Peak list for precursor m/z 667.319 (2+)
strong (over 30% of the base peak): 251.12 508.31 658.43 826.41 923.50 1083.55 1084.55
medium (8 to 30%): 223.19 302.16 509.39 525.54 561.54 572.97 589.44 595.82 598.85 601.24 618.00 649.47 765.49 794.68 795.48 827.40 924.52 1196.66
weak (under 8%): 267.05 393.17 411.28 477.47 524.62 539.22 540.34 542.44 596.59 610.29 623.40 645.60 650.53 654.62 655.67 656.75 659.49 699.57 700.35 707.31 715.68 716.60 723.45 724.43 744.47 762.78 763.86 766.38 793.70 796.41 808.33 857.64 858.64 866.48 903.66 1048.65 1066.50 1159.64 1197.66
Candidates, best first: {"HLC(+57.02)GAATDYGLR": "99%"}
Modified residues: carbamidomethylation on C3
Calculated mass: 1332.6245 Da
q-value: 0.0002
Protein: tRNA:m(4)X modification enzyme TRM13 (CHLRE_16g654992v5, A0A2K3CT40)
Organism: Chlamydomonas reinhardtii
Fragment assignments: a2 223.19, b2 251.12, b3-H2O 393.17, b3 411.28, y4 508.31, y4 13C 509.39, b5 539.22, b5 13C 540.34, y10²⁺ 542.44, y11²⁺ 598.85, b6 610.29, y5 623.40, precursor-H2O²⁺ 658.43, y6-NH3 707.31, y6 724.43, y7 795.48, y7 13C 796.41, b8-H2O 808.33, b8 826.41, b8 13C 827.40, y8 866.48, y9 923.50, y9 13C 924.52, y10-NH3 1066.50, y10 1083.55, y10 13C 1084.55, b11 1159.64, y11 1196.66, y11 13C 1197.66

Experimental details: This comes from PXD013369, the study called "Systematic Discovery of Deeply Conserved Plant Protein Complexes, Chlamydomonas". The origin of the sample is Chlamydomonas reinhardtii. Sample details: run type: fraction series; strain: UTEX 2337 (cell wall-less); material: whole cells; extract: nuclear extract (CelLytic PN kit); method: size exclusion fractionation (BioSep-SEC-s4000), Orbitrap Fusion; fraction: 27. Protein cleavage by trypsin. Fragment masses are of low resolution, good to about 0.5 m/z.